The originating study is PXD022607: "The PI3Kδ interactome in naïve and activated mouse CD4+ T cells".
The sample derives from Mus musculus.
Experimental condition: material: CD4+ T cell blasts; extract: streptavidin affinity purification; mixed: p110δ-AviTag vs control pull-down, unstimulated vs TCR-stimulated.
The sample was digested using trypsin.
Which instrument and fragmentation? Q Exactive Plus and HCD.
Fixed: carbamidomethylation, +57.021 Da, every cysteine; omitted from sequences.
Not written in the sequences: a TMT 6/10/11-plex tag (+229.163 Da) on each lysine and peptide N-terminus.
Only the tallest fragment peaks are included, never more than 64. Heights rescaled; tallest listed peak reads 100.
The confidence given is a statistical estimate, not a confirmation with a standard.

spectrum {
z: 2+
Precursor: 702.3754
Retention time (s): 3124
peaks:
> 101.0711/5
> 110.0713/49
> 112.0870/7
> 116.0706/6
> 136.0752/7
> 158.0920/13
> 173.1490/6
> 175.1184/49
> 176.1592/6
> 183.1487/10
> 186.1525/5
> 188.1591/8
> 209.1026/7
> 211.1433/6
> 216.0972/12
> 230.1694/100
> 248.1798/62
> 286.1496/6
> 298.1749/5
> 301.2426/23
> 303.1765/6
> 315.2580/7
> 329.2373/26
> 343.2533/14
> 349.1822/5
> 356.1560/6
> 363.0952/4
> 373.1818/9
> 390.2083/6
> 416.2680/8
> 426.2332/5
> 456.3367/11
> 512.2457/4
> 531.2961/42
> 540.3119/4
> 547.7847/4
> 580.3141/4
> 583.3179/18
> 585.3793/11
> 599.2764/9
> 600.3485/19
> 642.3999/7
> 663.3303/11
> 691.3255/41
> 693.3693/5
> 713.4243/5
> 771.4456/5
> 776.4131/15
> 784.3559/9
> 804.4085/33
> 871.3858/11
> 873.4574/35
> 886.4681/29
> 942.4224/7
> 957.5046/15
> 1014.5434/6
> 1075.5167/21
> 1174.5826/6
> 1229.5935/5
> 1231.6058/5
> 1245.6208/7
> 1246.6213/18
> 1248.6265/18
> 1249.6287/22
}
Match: VSDCIPLSQR - 99%
PTMs: only the fixed ones
Calculated monoisotopic mass: 1402.7441 Da
Mass error: -5.6 ppm
Share of listed intensity explained: 55%
Backbone bonds with an ion: 8 of 9
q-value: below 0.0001
Ion assignments:
230.1694 → tag ion
175.1184 → y1
531.2961 → b3
691.3255 → b4
873.4574 → y7
804.4085 → b5
329.2373 → b1
301.2426 → a1
1075.5167 → y9
600.3485 → y5
583.3179 → y5-NH3
776.4131 → a5
158.0920 → y1-NH3
663.3303 → a4
373.1818 → y3-NH3
416.2680 → b2
112.0870 → immonium R-NH3
303.1765 → y2
286.1496 → y2-NH3
1014.5434 → b7
390.2083 → y3
693.3693 → precursor-H2O 2+
713.4243 → y6
298.1749 → int(PLS)
426.2332 → int(PLSQ)
101.0711 → immonium Q
363.0952 → int(SDC)